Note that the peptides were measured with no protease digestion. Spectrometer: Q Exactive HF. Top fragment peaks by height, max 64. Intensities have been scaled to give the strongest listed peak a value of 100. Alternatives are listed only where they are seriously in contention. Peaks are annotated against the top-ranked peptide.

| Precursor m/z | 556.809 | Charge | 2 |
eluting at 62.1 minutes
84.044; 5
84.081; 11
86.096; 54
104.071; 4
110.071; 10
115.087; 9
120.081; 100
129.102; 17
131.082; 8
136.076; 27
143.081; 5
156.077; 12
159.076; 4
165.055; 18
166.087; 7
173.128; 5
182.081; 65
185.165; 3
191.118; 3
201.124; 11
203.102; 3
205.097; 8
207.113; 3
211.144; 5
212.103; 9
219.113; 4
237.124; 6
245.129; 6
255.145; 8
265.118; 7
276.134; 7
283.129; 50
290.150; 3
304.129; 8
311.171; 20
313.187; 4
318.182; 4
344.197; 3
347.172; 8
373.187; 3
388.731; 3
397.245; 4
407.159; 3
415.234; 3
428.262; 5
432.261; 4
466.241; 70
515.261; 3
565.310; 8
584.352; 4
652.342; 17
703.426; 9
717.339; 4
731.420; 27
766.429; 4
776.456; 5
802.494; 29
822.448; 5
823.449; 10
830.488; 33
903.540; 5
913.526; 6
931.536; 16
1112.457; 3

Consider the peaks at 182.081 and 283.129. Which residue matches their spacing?
The two peaks differ by 101.048; this matches threonine (T), residue mass 101.048.

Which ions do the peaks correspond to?
182.081 y1 +Y, 283.129 y2 +T, 159.076 b2 +SA, 428.262 b4 +IR, 584.352 b6 +VG, 731.420 b7 +F, 830.488 b8 +V, 931.536 b9 +T, 265.118 y2-H2O, 823.449 y7-H2O, 913.526 b9-H2O, 131.082 a2, 703.426 a7, 802.494 a8, 903.540 a9, 173.128 int VT-CO, 201.124 int VT, 205.097 int GF, 86.096 imm L/I, 120.081 imm F, 136.076 imm Y

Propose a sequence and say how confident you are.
{"SAIRVGFVTY": 0.99}

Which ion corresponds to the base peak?
Ion imm F is the peak at m/z 120.081: the immonium ion of phenylalanine.

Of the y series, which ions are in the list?
y1 and y2.

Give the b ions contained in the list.
b2, b4, b6, b7, b8 and b9.